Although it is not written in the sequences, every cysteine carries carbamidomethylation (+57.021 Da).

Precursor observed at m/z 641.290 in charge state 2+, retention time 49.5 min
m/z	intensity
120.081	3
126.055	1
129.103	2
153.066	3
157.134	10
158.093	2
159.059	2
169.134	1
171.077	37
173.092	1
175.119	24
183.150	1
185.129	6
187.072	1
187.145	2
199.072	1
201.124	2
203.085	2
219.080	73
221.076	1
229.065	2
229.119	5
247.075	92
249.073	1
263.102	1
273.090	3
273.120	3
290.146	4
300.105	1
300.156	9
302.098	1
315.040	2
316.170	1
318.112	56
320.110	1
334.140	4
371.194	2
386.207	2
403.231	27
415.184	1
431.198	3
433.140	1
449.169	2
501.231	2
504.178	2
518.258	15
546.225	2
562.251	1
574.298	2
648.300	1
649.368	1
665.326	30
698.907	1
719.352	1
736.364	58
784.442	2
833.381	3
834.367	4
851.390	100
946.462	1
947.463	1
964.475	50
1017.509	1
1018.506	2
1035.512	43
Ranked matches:
- DMALDAFDLDR (prob. 0.90)
PTMs: none; Chemical formula: C54H84N14O20S; Monoisotopic mass: 1280.5707 Da; Bonds covered: 9 of 10; From protein: Ena/VASP-like protein (EVL, Q9UI08); Species: Homo sapiens; Measured neutral mass: 1280.565 Da
Labelled peaks:
851.390: y7+
247.075: b2+
219.080: a2+
736.364: y6+
318.112: b3+
964.475: y8+
1035.512: y9+
665.326: y5+
403.231: y3+
175.119: y1+
518.258: y4+
157.134: internal AL-CO
300.156: internal ALD
185.129: internal AL
229.119: internal LD
290.146: y2+
834.367: y7-NH3+
334.140: internal DAF
120.081: immonium F
833.381: y7-H2O+
273.120: y2-NH3+
431.198: b4+
201.124: internal LD-CO
449.169: internal DAFD
203.085: internal MA
501.231: y4-NH3+
158.093: y1-NH3+
386.207: y3-NH3+
229.065: b2-H2O+
546.225: b5+
371.194: internal ALDA
648.300: y5-NH3+
300.105: b3-H2O+
263.102: internal FD
947.463: y8-H2O+ iso1
187.072: internal DA
1017.509: y9-H2O+
316.170: internal MAL
946.462: y8-H2O+

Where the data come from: Material from Homo sapiens was analysed. Ion dissociation was performed by HCD.